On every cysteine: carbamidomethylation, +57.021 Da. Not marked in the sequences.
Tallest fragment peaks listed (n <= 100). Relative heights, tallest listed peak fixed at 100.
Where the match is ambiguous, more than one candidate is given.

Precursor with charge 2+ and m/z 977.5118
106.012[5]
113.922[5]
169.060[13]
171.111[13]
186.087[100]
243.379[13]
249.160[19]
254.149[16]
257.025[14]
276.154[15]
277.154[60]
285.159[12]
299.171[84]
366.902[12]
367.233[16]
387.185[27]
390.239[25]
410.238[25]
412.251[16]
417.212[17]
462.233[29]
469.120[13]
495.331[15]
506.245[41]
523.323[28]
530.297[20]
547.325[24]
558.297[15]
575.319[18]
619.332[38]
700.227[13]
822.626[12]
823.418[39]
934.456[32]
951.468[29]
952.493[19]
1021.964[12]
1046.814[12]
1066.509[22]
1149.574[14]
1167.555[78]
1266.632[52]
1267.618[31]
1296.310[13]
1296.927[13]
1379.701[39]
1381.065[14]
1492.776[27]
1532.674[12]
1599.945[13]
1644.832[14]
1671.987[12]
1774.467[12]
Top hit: GQLYLLVTDQGFLTEEK
Certainty: secure, 99%
Calculated mass: 1953.0095 Da
Marked peaks:
- y2, 276.15
- y4, 506.25
- y5, 619.33
- y7, 823.42
- y8, 951.47
- y9, 1066.51
- y10, 1167.56
- y11, 1266.63
- y12, 1379.70
- y13, 1492.78
- b2, 186.09
- b3, 299.17
- b4, 462.23
- b5, 575.32
- y3-18, 387.19
- y8-17, 934.46
- b2-17, 169.06
- b5-17, 558.30
- a5, 547.33
- internal LY-28, 249.16
- internal LY, 277.15
- internal LYL, 390.24

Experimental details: Experimental condition: run type: standard. The fragmentation method was HCD. These are synthetic peptides, not a digest.